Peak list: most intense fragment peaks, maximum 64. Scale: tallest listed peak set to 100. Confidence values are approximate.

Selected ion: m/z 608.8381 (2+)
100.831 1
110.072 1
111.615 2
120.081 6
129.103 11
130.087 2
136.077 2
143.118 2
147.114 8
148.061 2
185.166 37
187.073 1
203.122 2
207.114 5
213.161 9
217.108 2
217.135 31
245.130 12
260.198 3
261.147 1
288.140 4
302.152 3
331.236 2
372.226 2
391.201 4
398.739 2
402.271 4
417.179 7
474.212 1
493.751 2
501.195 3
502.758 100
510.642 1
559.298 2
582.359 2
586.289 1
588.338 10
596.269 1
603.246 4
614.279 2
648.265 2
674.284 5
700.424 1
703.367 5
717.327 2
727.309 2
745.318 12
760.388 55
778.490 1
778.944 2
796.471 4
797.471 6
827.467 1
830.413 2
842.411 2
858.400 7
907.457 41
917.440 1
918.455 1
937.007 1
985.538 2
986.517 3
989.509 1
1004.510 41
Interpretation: VIPFGDGEAAIK
Estimated probability: 99%
Chemical formula: C56H89N13O17 | Cleavages seen: 10 of 11 | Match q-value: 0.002 | Measured neutral mass: 1215.662 Da
Matched peaks:
ion	m/z
immonium F	120.081
y1-H2O+	129.103
y1-NH3+	130.087
y1+	147.114
a2+	185.166
int(GE)	187.073
b2+	213.161
int(PF-CO)	217.135
int(PF)	245.130
y2+	260.198
int(PFG)	302.152
y3+	331.236
y4+	402.271
int(PFGD)	417.179
y10-H2O++	493.751
y10++	502.758
y11++	559.298
y6+	588.338
int(PFGDGE)	603.246
y7+	703.367
y8+	760.388
y9+	907.457
y10+	1004.510

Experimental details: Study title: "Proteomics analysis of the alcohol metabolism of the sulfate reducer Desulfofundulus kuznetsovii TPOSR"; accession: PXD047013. Taxonomy: Desulfofundulus sp. TPOSR. The sample: strain: TPOSR (DSM 110707); genome: GCF_011393055.1; material: cells; treatment: methanol (20 mM) as electron donor; time: mid-exponential phase. Protein cleavage by trypsin. Fragmentation by HCD; spectra measured on Orbitrap Exploris 480.